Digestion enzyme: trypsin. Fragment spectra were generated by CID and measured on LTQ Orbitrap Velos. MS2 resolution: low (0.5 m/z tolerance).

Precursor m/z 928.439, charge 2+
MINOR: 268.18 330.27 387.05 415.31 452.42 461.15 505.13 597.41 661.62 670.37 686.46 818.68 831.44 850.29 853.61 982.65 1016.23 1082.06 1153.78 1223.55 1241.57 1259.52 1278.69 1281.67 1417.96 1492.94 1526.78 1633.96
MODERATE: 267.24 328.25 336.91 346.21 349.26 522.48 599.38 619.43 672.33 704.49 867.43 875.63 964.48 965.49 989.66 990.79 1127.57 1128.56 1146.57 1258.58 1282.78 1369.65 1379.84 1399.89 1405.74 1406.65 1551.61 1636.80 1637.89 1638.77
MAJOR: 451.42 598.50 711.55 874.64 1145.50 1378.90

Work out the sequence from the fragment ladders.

Given a precursor m/z of 928.439 and a charge of 2+, the neutral mass equals 1854.863 Da.

Stepping through the y ions from the C-terminus, beginning from water plus a proton (19.018):
y1 451.42: +432.40 = K(+304.21)
y2 598.50: +147.08 = F
y3 711.55: +113.05 = L/I
y4 874.64: +163.09 = Y
y5 989.66: +115.02 = D
y7 1281.67: +292.01 = perhaps E + Y (order unknown)
y8 1378.90: +97.23 = P
y9 1492.94: +114.04 = N
From the end of the y ladder to the whole peptide (MH+): 362.93 = a gap (residues unknown)

The b ions, taken from the N-terminus, build up from a proton (1.007):
b 704.49: +703.48 = a gap (residues unknown)
b 867.43: +162.94 = Y
b 1145.50: +278.07 = perhaps D + Y, or F + M, or M + M(+15.99) (order unknown)
b 1258.58: +113.08 = L/I
b 1405.74: +147.16 = F
From the final b ion to the whole peptide (MH+ minus water): 432.12 = K(+304.21)

b 704.49 plus y 1281.67 differs from the neutral mass plus two protons by 129.28 = E

That gives {362.93}NPEYDYLFK[iTRAQ8plex]; these steps do not settle the rest. L stands for leucine or isoleucine, which have the same mass.

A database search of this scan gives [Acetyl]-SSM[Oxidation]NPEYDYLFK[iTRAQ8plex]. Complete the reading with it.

[Acetyl]-SSM[Oxidation] accounts for the 362.93 gap (calc. 363.110).
Calculated mass 1854.865 Da; observed 1854.863 Da.

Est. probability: 99%
What each peak is: y2+ (598.50), y1+ (451.42), y8+ (1378.90), y3+ (711.55), y4+ (874.64), b9+ (1145.50), y5+ (989.66), b7+ (867.43), b11+ (1405.74), b10+ (1258.58), b9+ isotope (1146.57), y2+ isotope (599.38), b3-H2O+ (346.21), b9-H2O+ (1127.57), y5+ isotope (990.79), b6+ (704.49), y8+ isotope (1379.84), b8-H2O+ (964.48), b9-H2O+ isotope (1128.56), b11+ isotope (1406.65), y4+ isotope (875.63), y9+ (1492.94), y1+ isotope (452.42), b10-NH3+ (1241.57), y7+ (1281.67), b10+ isotope (1259.52), b7-NH3+ (850.29), b4-NH3+ (461.15), b6-H2O+ (686.46)